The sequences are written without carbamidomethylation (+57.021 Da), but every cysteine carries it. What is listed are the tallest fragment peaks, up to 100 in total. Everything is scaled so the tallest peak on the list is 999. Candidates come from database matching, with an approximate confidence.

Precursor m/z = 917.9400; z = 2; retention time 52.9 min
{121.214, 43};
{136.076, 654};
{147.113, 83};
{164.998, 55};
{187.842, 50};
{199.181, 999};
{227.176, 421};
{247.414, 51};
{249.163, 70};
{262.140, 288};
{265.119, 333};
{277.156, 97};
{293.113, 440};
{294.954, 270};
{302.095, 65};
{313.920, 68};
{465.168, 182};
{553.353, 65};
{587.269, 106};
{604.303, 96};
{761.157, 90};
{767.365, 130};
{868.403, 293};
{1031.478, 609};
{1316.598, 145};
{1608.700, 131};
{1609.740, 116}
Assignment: IIYEGDIYTYQDVDK (confident)
Chemical formula: C84H123N17O29; Mass error: -1.0 ppm; Share of listed intensity explained: 81%; Species: Homo sapiens; Neutral mass: 1833.865 Da; Stretches of unproven order: Y3-E4, G5-I7, Q11-V13
What each peak is:
199.181 a2
136.076 imm Y
1031.478 y8
293.113 internal YE
227.176 b2
265.119 internal YT
868.403 y7
262.140 y2
1316.598 y11
1608.700 y13
767.365 y6
587.269 y5-NH3
277.156 internal IY
604.303 y5
147.113 y1

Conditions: The specimen is from Homo sapiens. Fragment ions were generated by HCD.